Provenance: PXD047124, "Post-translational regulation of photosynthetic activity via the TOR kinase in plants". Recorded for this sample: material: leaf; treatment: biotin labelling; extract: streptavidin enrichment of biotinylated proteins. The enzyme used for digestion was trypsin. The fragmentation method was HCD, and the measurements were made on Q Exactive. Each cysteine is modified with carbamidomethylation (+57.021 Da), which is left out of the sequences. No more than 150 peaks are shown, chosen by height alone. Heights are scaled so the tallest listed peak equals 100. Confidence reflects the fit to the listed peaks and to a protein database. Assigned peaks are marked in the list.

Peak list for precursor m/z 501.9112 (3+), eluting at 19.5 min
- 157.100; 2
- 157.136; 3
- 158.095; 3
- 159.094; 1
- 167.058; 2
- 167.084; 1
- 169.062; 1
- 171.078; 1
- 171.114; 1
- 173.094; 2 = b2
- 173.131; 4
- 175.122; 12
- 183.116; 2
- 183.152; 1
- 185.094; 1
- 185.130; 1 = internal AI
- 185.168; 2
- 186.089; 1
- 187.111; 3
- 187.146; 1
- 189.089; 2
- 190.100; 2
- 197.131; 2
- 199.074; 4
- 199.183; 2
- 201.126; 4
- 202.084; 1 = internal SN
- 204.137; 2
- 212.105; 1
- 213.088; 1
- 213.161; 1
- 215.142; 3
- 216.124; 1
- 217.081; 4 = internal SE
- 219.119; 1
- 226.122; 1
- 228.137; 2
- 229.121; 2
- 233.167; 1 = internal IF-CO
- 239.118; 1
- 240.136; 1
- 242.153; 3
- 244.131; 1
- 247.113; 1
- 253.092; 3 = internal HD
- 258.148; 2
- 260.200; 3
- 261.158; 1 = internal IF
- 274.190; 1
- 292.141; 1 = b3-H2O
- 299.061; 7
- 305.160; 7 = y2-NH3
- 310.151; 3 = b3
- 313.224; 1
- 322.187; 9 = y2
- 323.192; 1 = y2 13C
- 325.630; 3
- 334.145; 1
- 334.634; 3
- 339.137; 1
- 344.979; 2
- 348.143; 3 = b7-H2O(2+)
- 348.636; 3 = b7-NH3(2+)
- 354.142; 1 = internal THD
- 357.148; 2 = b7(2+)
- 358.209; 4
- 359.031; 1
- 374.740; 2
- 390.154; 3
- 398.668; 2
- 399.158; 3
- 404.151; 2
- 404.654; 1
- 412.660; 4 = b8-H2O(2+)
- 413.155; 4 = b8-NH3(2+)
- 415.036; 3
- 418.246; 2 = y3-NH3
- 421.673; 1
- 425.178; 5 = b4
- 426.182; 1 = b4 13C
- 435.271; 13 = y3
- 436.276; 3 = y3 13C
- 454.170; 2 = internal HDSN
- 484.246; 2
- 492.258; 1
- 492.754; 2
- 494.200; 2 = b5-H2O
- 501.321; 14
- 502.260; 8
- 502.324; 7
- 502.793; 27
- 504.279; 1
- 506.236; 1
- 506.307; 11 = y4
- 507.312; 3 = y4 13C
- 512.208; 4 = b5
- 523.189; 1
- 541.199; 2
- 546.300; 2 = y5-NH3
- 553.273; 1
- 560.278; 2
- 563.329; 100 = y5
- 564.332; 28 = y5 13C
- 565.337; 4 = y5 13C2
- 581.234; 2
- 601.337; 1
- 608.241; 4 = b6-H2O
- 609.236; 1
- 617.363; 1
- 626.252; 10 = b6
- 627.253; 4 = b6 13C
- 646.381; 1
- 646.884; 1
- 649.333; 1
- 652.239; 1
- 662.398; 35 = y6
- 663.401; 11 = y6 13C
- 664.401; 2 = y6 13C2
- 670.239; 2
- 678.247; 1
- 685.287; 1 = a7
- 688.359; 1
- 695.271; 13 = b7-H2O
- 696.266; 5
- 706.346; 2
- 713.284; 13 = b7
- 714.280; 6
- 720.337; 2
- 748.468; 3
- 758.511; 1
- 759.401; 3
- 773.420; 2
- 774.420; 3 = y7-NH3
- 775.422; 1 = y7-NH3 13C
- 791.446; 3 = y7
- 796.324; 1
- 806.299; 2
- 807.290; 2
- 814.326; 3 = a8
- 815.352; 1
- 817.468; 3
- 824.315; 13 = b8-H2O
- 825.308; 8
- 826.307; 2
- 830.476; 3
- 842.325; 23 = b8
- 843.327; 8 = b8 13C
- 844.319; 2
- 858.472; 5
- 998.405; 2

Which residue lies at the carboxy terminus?
R, arginine.

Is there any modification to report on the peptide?
No, nothing to report.

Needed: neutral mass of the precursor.
Taking the proton mass 1.00728 off the m/z and then multiplying by 3 gives 1502.712 Da.

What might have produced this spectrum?
ATHDSNSEVGAIFR, 99%

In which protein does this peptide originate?
V-type proton ATPase subunit a (LOC104234171, A0A1U7XGE0, Nicotiana sylvestris), residues 363 to 376; number of other genes with the same peptide: 1.

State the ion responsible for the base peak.
m/z: 563.329 | Ion: y5 | Description: the last 5 residues (GAIFR), charge 1+

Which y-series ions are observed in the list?
y2, y3, y4, y5, y6 and y7.